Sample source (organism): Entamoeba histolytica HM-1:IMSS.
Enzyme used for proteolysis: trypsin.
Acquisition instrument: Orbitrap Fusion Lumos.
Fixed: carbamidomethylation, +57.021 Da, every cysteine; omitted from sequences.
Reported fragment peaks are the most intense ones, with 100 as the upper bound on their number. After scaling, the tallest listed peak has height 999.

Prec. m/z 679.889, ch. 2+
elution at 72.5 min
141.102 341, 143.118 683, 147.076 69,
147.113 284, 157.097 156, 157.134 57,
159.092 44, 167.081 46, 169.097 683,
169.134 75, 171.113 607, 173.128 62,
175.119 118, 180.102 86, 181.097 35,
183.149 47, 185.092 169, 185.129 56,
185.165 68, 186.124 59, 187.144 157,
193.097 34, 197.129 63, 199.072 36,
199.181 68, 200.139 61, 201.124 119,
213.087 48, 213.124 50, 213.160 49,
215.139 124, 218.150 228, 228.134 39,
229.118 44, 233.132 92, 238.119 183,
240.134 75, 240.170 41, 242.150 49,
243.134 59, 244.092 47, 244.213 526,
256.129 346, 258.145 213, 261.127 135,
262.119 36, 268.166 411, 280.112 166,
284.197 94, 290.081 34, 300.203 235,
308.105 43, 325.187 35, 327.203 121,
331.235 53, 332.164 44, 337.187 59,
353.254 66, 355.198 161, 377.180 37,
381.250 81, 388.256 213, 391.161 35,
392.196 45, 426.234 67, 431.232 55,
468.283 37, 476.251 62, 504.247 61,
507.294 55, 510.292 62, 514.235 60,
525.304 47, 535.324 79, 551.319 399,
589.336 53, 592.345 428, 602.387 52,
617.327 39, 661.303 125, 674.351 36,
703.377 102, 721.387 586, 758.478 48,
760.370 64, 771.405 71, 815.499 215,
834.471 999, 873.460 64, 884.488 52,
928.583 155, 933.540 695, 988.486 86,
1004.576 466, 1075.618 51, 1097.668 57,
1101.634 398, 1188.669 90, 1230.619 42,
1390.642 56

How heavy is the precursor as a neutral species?
Evaluating 2 × (m/z − 1.00728) gives 1357.763 Da.

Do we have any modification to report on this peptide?
Modifications to report: none.

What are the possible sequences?
GLSPAVIEGFGIAK 99%

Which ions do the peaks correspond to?
- y8, 834.471
- y9, 933.540
- a2, 143.118
- int PA, 169.097
- b2, 171.113
- y7, 721.387
- y10, 1004.576
- y6, 592.345
- int PAV, 268.166
- y11++, 551.319
- y11, 1101.634
- int SPA, 256.129
- int PA-CO, 141.102
- y1, 147.113
- y2, 218.150
- b3, 258.145
- y4, 388.256
- int SPA-H2O, 238.119
- int SP, 185.092
- b4, 355.198
- int SP-CO, 157.097
- int IE-CO, 215.139
- a4, 327.203
- y2-NH3, 201.124
- y7-H2O, 703.377
- int AVI, 284.197
- y12, 1188.669
- int PAVI, 381.250
- y5, 535.324
- b3-H2O, 240.134
- int VI-CO, 185.165
- b5, 426.234
- int PAVIE, 510.292
- y2-H2O, 200.139
- int IE, 243.134
- b4-H2O, 337.187
- int IA-CO, 157.134
- int IA, 185.129
- b6-H2O, 507.294
- y3, 331.235
- int GIA, 242.150
- int VI, 213.160
- b6, 525.304
- int SP-H2O, 167.081
- int GFG, 262.119
- int EGFG, 391.161

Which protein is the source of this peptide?
Dolichol-phosphate mannosyltransferase subunit 1 (EHI_054260, C4M6U0), residues 70 to 83.